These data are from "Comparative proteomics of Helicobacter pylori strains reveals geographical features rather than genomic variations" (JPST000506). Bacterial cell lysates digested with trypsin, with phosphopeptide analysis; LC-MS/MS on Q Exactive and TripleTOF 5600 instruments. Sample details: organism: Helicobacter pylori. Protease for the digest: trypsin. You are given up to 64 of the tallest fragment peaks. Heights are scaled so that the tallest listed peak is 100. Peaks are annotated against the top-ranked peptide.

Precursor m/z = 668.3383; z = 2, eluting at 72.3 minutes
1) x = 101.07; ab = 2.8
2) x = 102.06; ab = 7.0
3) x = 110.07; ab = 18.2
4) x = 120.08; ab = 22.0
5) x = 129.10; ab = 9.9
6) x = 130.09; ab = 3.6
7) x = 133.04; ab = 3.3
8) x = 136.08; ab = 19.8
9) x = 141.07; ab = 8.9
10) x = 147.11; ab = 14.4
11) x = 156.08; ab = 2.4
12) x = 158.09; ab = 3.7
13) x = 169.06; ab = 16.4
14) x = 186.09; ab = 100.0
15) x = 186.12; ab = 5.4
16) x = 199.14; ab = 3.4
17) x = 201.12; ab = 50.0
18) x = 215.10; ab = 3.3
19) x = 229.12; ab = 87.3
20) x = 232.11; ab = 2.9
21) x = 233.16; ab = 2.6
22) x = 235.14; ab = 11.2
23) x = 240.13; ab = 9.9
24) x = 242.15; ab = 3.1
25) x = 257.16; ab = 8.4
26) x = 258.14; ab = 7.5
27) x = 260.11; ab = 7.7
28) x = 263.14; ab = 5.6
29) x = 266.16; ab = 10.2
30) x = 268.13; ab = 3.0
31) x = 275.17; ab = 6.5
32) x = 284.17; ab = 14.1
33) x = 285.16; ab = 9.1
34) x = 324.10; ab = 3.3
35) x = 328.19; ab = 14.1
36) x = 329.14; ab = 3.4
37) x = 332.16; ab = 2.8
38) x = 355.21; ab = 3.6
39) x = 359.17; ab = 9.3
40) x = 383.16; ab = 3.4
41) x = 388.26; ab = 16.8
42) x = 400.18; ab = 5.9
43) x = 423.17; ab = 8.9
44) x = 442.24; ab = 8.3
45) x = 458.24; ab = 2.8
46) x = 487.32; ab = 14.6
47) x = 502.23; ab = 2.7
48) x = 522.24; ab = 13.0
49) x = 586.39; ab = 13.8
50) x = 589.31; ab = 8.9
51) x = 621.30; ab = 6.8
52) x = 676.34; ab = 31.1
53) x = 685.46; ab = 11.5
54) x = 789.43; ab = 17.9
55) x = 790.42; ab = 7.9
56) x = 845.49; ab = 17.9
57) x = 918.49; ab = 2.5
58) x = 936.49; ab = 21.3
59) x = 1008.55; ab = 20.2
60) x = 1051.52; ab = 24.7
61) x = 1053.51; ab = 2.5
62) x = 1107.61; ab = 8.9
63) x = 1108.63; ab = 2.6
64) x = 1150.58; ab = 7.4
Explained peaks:
ion	m/z
immonium H	110.07
immonium F	120.08
y(1)-H2O+	129.10
y(1)-NH3+	130.09
y(1)+	147.11
a(2)+	158.09
b(2)-NH3+	169.06
b(2)+	186.09
int LS	201.12
int VD	215.10
a(3)+	257.16
y(2)-H2O+	266.16
b(3)-NH3+	268.13
y(2)+	284.17
b(3)+	285.16
int NVD	329.14
y(3)+	355.21
b(4)-NH3+	383.16
b(4)+	400.18
y(4)+	442.24
y(5)+	589.31
y(6)+	676.34
y(7)+	789.43
y(8)-H2O+	918.49
y(8)+	936.49
y(9)+	1051.52
y(10)+	1150.58
Best hit: ANVDFLSFSAHK
Est. probability: 99%
Modifications: none | Calculated monoisotopic mass: 1334.6619 Da | Intensity explained: 53% | Protein: Cysteine desulfurase IscS (iscS, Q9ZML2) | Location: 195-206 | Observed mass: 1334.662 Da